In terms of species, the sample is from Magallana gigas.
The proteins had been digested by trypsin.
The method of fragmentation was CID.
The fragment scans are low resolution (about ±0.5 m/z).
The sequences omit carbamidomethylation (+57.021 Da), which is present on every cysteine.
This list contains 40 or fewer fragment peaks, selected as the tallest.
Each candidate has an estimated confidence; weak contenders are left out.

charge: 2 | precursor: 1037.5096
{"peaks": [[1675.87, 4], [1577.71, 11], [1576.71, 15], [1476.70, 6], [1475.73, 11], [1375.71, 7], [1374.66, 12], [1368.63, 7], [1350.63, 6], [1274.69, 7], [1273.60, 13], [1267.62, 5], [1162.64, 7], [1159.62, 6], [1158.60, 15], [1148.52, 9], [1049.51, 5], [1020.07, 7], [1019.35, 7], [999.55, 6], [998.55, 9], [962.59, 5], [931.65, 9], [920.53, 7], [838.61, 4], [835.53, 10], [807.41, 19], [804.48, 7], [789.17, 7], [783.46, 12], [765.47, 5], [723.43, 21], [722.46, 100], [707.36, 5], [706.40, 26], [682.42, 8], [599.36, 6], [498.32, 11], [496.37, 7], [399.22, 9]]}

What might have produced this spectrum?
1) [Acetyl]-AVWVTTTDCYIPEHAIR [confident]

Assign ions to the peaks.
b3 at 399.22; y4 at 496.37; b4 at 498.32; b5 at 599.36; b6-H2O at 682.42; y6 at 722.46; y6 iso1 at 723.43; b7-H2O at 783.46; y13²⁺ at 789.17; y7 at 835.53; y14²⁺ at 838.61; y15²⁺ at 931.65; y8 at 998.55; y8 iso1 at 999.55; y9 at 1158.60; y9 iso1 at 1159.62; y10 at 1273.60; y10 iso1 at 1274.69; y11 at 1374.66; y11 iso1 at 1375.71; y12 at 1475.73; y12 iso1 at 1476.70; y13 at 1576.71; y13 iso1 at 1577.71; y14 at 1675.87

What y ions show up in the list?
y4, y6, y7, y8, y9, y10, y11, y12, y13, y14 and y15.

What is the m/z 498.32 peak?
m/z 498.32 is assigned as b4, that is, the first 4 residues (AVWV), charge 1+.

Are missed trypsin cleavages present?
No.

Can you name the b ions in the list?
b3, b4 and b5.